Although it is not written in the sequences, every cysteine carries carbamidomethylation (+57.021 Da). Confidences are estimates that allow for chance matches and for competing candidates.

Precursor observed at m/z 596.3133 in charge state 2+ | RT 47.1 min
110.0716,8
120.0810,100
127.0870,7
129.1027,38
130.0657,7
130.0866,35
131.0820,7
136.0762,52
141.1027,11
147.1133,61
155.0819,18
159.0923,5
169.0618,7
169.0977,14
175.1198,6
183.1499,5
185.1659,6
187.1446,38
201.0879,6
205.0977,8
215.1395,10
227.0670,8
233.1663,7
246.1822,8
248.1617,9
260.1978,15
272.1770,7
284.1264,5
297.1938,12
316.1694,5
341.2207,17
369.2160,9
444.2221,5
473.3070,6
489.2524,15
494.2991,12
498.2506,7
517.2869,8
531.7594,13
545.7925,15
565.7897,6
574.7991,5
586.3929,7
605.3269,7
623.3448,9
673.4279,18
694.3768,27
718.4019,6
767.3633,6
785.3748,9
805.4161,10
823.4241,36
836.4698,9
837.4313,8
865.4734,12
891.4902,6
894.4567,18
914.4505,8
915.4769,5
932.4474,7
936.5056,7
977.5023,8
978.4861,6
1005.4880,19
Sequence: TLT(-18.01)AEAESFLK (probable, 90%)
Modified residues: dehydration on T3
Elemental formula: C54H86N12O18
Mass error: -5.2 ppm
Bond coverage: 10 of 10
Source protein: ATP synthase subunit alpha, chloroplastic (atpA, P56757)
Protein's organism: Arabidopsis thaliana
Measured neutral mass: 1190.612 Da
Residues whose order the peaks leave open: none
Fragment matches:
ion	m/z
Imm-F	120.0810
int(T(-18.01)A-CO)	127.0870
y1-H2O	129.1027
y1-NH3	130.0866
y1	147.1133
int(T(-18.01)A)	155.0819
a2	187.1446
int(AE)	201.0879
b2	215.1395
y2	260.1978
int(T(-18.01)AE)	284.1264
a4	341.2207
b4	369.2160
y9 2+	489.2524
y4	494.2991
b5	498.2506
y10 2+	545.7925
y5-H2O	605.3269
y5	623.3448
y6	694.3768
b8-H2O	767.3633
b8	785.3748
y7-H2O	805.4161
y7	823.4241
y8	894.4567
b9	932.4474
y9	977.5023

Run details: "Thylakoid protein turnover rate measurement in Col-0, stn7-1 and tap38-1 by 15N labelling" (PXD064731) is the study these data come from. Source organism: Arabidopsis thaliana. Conditions of this sample: strain: Col-0; genotype: wild type; treatment: 15N metabolic labelling. Proteolysis was carried out with trypsin. The spectra come from Orbitrap Exploris 240, and fragmentation was by HCD.